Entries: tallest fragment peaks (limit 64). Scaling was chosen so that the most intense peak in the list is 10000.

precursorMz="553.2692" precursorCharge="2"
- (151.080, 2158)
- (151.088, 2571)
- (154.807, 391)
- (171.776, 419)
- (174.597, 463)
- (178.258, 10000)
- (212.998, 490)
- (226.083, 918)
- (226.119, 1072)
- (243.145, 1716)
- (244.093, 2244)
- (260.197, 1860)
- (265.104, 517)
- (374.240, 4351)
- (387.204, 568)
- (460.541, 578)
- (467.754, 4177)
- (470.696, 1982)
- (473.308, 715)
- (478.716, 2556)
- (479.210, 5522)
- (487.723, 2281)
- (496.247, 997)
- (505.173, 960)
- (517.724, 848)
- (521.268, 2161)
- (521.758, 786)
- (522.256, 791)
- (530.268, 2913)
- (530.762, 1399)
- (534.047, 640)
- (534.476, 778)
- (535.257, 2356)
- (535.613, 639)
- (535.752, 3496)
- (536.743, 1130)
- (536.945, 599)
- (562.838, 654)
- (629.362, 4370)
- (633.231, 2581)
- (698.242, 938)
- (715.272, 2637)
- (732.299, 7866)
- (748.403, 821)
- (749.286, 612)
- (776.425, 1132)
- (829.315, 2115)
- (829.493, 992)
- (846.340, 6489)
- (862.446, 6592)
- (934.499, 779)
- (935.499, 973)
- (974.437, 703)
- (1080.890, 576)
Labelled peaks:
mz,ion
260.197,y_2 +KI
374.240,y_3 +N
473.308,y_4 +V
748.403,y_6 +M[Oxidation]Q
862.446,y_7 +N
496.247,y_8^2 +E
244.093,b_2 +NE
505.173,b_4 +NM[Oxidation]
633.231,b_5 +Q
732.299,b_6 +V
846.340,b_7 +N
974.437,b_8 +K
487.723,b_8^2
226.083,b_2-18
715.272,b_6-17
829.315,b_7-17
478.716,b_8-18^2
479.210,b_8-17^2
521.268,prec-64^2
243.145,internal-NK
Proposed sequence: NENM[Oxidation]QVNKI
Certainty: 0.99
Mods: oxidation on M4
Molecular formula: C44H76N14O17S
Monoisotopic mass: 1104.5234 Da
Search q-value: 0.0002
From protein: DNA topoisomerase 2-alpha (TOP2A, P11388)
Precursor neutral mass: 1104.524 Da
Order taken from the database: none

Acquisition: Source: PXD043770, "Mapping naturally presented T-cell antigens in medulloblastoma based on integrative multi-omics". This one is from Homo sapiens. Tissue lysed in CHAPS buffer; HLA-I (W6/32) and HLA-II (Tü39/L243) immunoaffinity purification, TFA elution, ultrafiltration; some ZipTip C18 desalted, others direct injection; label-free DDA on Orbitrap Fusion Lumos. The sample: material: brain tumor tissue; clinical group: medulloblastoma; extract: HLA class I immunoprecipitation (W6/32). Sample preparation did not include digestion with a protease. Fragmentation by CID; spectra measured on Orbitrap Fusion Lumos.